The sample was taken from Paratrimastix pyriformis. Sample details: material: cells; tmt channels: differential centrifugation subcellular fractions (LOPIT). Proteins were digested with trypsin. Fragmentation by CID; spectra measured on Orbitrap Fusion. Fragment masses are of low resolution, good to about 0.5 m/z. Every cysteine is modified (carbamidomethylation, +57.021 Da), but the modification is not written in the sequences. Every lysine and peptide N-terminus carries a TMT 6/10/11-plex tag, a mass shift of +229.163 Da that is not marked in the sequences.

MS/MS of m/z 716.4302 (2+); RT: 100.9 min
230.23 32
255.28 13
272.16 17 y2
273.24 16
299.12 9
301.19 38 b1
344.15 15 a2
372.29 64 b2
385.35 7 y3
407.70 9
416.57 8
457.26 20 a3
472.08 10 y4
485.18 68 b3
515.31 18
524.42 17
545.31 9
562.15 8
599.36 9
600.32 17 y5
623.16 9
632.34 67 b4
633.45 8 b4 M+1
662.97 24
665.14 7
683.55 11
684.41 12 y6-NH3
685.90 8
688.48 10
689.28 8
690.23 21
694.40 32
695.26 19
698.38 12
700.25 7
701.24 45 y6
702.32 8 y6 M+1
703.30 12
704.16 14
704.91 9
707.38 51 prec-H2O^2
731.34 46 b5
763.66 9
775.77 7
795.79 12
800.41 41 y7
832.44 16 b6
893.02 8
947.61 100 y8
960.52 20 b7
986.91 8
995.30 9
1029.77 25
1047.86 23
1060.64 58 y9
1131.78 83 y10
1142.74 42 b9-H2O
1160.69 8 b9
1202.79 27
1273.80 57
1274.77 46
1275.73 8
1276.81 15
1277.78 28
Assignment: AAIFVTQSIPR (prob. 0.99)
Theoretical neutral mass: 1430.8448 Da
Precursor error: +0.7 ppm
Matched intensity: 58%
Backbone bonds with an ion: 9 of 10
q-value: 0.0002
Protein: Palmitoyltransferase (PAPYR_3631, A0ABQ8UM32)
Taxon: Paratrimastix pyriformis
Measured neutral mass: 1430.846 Da
Order not shown by the fragments: P10-R11